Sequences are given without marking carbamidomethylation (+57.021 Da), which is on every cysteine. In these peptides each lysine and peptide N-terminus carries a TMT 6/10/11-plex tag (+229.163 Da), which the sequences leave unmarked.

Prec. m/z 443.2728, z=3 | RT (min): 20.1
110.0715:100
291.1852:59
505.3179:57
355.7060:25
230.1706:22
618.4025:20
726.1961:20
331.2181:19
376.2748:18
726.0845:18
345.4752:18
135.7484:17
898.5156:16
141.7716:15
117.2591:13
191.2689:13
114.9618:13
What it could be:
1. TIHELEK	95%
Modifications: only the fixed ones; Formula: C54[13C]8H104N12[15N]2O17; Monoisotopic mass: 1326.7913 Da; Error: +4.0 ppm; Cleavages seen: 5 of 6; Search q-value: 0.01; Measured neutral mass: 1326.797 Da; Order taken from the database: I2-H3
Matched peaks:
110.0715  H immonium
230.1706  whole tag
291.1852  b_3 2+
331.2181  b_1
355.7060  b_4 2+
376.2748  y_1
505.3179  y_2
618.4025  y_3

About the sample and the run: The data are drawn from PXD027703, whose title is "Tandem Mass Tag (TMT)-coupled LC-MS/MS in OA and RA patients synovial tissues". Species of origin: Homo sapiens. Recorded for this sample: run type: fraction series; material: synovial tissue; mixed groups: rheumatoid arthritis pools and osteoarthritis pools; extract: high pH reversed-phase peptide fraction. Proteins were proteolysed with trypsin. Tandem mass spectra were obtained on Q Exactive by means of HCD fragmentation.